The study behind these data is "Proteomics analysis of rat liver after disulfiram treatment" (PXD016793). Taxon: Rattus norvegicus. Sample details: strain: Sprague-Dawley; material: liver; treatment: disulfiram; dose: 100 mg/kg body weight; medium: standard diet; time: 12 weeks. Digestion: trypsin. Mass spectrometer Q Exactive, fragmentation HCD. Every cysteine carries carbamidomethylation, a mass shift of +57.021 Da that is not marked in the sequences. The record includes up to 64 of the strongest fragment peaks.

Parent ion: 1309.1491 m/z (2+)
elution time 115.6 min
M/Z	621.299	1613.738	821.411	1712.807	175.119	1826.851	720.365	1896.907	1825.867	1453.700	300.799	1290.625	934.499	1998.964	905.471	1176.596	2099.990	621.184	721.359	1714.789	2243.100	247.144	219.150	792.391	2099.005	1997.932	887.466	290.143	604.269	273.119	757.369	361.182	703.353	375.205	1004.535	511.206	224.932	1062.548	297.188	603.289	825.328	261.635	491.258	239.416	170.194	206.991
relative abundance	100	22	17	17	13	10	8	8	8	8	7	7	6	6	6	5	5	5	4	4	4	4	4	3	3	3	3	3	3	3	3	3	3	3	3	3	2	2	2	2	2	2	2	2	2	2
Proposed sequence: FVQGSTTALVCYNNQITVPYADR - 0.90
Modified residues: only the fixed ones; Precursor mass error: +7.4 ppm; Matched intensity: 81%; Bond coverage: 18 of 22; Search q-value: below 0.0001; Source protein: Junctional adhesion molecule A (F11r, Q9JHY1); Residues: 63-85; Precursor neutral mass: 2616.284 Da
Peak annotations:
* 175.12 = y1
* 219.15 = a2
* 247.14 = b2
* 273.12 = y2-NH3
* 290.14 = y2
* 361.18 = y3
* 375.21 = b3
* 603.29 = b6-NH3
* 604.27 = y5-NH3
* 621.30 = y5
* 703.35 = b7-H2O
* 720.37 = y6
* 721.36 = b7
* 792.39 = b8
* 821.41 = y7
* 887.47 = b9-H2O
* 905.47 = b9
* 934.50 = y8
* 1004.54 = b10
* 1062.55 = y9
* 1176.60 = y10
* 1290.63 = y11
* 1453.70 = y12
* 1613.74 = y13
* 1712.81 = y14
* 1825.87 = y15
* 1896.91 = y16
* 2099.01 = y18
* 2243.10 = y20